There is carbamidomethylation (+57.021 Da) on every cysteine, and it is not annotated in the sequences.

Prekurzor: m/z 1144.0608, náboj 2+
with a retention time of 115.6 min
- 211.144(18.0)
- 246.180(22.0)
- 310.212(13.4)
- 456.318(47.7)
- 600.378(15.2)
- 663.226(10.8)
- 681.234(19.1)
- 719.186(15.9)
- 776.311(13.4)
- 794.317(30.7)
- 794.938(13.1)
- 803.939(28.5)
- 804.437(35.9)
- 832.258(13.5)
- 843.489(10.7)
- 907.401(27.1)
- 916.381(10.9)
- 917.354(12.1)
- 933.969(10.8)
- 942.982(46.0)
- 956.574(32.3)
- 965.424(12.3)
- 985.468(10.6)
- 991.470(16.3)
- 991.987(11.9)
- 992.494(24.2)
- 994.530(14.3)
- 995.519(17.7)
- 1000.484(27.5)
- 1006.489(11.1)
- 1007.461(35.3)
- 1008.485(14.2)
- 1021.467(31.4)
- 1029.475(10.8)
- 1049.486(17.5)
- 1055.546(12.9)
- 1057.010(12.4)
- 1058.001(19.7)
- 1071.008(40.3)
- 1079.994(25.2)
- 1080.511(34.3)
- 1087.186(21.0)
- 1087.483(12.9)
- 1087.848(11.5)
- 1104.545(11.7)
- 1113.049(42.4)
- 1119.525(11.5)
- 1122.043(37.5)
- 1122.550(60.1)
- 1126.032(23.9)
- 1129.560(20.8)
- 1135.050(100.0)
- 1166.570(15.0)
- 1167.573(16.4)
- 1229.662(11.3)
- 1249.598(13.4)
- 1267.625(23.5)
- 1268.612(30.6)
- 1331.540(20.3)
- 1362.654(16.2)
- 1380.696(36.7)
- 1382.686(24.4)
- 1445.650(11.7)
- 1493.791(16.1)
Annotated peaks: 246.180 = y2+, 456.318 = y4+, 600.378 = y6+, 843.489 = y9+, 956.574 = y10+, 1166.570 = y12+, 1267.625 = y13+, 1380.696 = y14+, 1493.791 = y15+, 803.939 = y16++, 942.982 = y18++, 1000.484 = y19++, 1058.001 = y20++, 681.234 = b6+, 794.317 = b7+, 907.401 = b8+, 1331.540 = b12+, 1249.598 = y13-H2O+, 794.938 = y16-H2O++, 933.969 = y18-H2O++, 991.987 = y19-NH3++, 1049.486 = y20-NH3++, 663.226 = b6-H2O+, 776.311 = b7-H2O+, 1135.050 = precursor-H2O++, 211.144 = internal PI, 310.212 = internal PIV, 804.437 = y16++ isotope, 992.494 = y19-NH3++ isotope, 1167.573 = y12+ isotope
Hits:
1. TADDYDLILTGDLSGVGSPIVK + a potassium ion in place of a proton (+37.956 Da) (site open) (confidence 0.90)
Protein: Stage V sporulation protein AD (BATR1942_09985, A0ABM5LYG5) | Protein positions: 223-244 | Measured neutral mass: 2286.107 Da

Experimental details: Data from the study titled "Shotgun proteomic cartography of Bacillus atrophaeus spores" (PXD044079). This one is from Bacillus atrophaeus ATCC 9372. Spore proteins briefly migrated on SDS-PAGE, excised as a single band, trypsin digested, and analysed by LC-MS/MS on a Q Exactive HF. Experimental condition: strain: ATCC 9372; material: spores; extract: SDS-PAGE single band, trypsin digest. Protein cleavage by trypsin. Note that the instrument was Q Exactive HF.